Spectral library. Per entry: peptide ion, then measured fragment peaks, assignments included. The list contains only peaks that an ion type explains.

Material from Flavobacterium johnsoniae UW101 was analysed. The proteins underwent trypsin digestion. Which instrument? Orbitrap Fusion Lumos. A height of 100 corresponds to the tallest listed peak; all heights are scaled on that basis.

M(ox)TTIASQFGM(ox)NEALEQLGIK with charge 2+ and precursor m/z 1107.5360
185.091	12	b2-64
187.143	9	int. TI-28
205.063	9	int. GM(ox)
215.138	10	int. TI
221.094	10	a2
231.079	18	b2-18
249.089	100	b2
317.217	35	y3
332.126	76	b3-18
350.136	23	b3
371.191	12	int. LEQ
430.300	31	y4
435.225	10	a4
445.209	31	b4-18
463.220	11	b4
516.245	11	b5-18
534.257	8	b5
541.332	15	y5-17
558.357	28	y5
687.399	38	y6
800.482	30	y7
871.518	30	y8
1000.557	12	y9
1114.600	18	y10
1254.656	37	y12-64
1318.651	22	y12
1401.721	32	y13-64
1465.721	15	y13
1616.809	19	y15-64
1617.811	22	y15-64 isotope
1680.812	9	y15
1687.845	15	y16-64
Estimated probability: 0.99

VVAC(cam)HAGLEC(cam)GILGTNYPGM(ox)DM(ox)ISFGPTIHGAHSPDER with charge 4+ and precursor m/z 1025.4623
171.148	15	a2
175.118	19	y1
304.160	100	y2
417.142	12	int. PGM(ox)D
436.181	13	int. GTNY
516.239	28	y4
567.269	12	b5
603.270	31	y5
638.305	27	b6
695.327	20	b7
740.328	29	y6
760.863	10	y14^2+
804.378	17	y15^2+
808.408	26	b8
811.366	12	y7
868.386	52	y8
934.438	12	y17^2+
937.452	36	b9
1005.444	56	y9
1097.482	17	b10
1110.502	49	y21-64^2+
1142.503	15	y21^2+
1143.002	24	y21^2+ isotope
1154.500	72	b11
1239.588	16	a12
1267.583	61	b12
1316.625	19	y12
1373.647	34	y13
1380.661	18	b13
1520.712	15	y14
1521.713	17	y14 isotope
1607.743	25	y15
Estimated probability: 0.99

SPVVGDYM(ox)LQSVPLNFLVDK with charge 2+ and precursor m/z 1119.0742
157.096	18	a2
169.132	8	int. PV-28
185.091	27	b2
197.127	11	int. PV
211.143	7	int. PL
262.117	7	int. NF
262.138	19	y2
266.148	13	b3-18
284.159	62	b3
311.105	8	int. YM(ox)
325.186	34	int. PLN
336.117	6	int. GDY
355.232	11	a4
361.206	15	y3
375.201	14	int. LNF
383.227	13	b4
389.183	8	int. M(ox)LQ
468.243	7	int. PVVGD
472.254	31	int. PLNF
474.290	15	y4
483.152	11	int. GDYM(ox)
555.275	11	b6
585.337	25	int. PLNFL
621.358	15	y5
684.404	14	int. PLNFLV
735.399	15	y6
865.372	6	b8
928.510	6	y8-17
945.535	100	y8
1044.602	9	y9
1131.635	15	y10
1242.665	8	y11-17
1259.694	6	y11
1372.773	7	y12
Estimated probability: 0.99

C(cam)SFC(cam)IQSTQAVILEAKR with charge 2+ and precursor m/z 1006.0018
175.117	26	y1
220.073	9	a2
230.058	11	b2-18
246.126	11	int. C(cam)I-28
248.068	29	b2
274.120	11	int. C(cam)I
303.212	6	y2
308.105	18	int. FC(cam)
367.141	5	a3
374.249	23	y3
377.125	45	b3-18
395.136	49	b3
402.178	7	int. C(cam)IQ
503.290	14	y4
527.170	11	a4
555.165	19	b4
616.374	26	y5
640.255	5	a5
668.248	5	b5
712.432	5	y6-17
729.456	32	y6
828.525	19	y7
899.561	33	y8
1010.594	8	y9-17
1027.618	30	y9
1128.664	41	y10
1197.684	6	y11-18
1198.674	9	y11-17
1215.696	98	y11
1325.743	14	y12-18
1326.731	31	y12-17
1343.753	100	y12
1456.836	39	y13
1616.867	17	y14
Estimated probability: 0.99